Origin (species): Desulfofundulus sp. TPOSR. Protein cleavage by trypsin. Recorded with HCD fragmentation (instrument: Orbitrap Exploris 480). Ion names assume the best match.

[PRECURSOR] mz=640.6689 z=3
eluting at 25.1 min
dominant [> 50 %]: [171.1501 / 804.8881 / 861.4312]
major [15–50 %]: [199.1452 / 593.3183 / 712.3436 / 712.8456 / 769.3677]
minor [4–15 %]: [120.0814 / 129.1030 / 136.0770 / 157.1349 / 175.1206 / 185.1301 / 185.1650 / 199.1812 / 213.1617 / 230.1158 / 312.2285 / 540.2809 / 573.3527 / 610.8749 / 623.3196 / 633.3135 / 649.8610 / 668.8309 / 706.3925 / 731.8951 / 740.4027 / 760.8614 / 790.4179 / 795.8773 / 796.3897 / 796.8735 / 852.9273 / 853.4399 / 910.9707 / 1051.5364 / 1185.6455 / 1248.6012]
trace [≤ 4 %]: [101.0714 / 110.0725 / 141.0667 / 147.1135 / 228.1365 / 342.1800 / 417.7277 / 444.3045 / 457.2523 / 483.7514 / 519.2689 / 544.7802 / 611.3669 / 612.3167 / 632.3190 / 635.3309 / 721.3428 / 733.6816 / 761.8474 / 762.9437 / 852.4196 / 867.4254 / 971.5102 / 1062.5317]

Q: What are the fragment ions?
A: 136.0770 = Imm-Y; 157.1349 = int IA-CO; 171.1501 = a2; 175.1206 = y1; 185.1301 = int IA; 185.1650 = int VI-CO; 199.1452 = b2; 213.1617 = int VI; 312.2285 = b3; 444.3045 = y3; 540.2809 = y8^2; 573.3527 = y4; 633.3135 = y10^2; 668.8309 = y11^2; 712.3436 = y12^2; 712.8456 = y12^2+i; 760.8614 = y13-NH3^2; 769.3677 = y13^2; 795.8773 = y14-H2O^2; 796.3897 = y14-NH3^2; 804.8881 = y14^2; 852.4196 = y15-H2O^2; 852.9273 = y15-NH3^2; 861.4312 = y15^2; 910.9707 = y16^2; 1062.5317 = y8-NH3; 1248.6012 = y10-NH3

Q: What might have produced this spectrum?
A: VVIANSAGEYVEDERIR [very strong, 99%]

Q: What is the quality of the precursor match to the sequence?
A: We calculate m/z 640.6656, so the error is +5.2 ppm.

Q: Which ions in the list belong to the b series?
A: b2 and b3.

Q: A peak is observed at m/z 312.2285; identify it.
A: It is b3 at m/z 312.2285: the first 3 residues (VVI), charge 1+.

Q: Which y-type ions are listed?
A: y1, y3, y4, y8, y10, y11, y12, y13, y14, y15 and y16.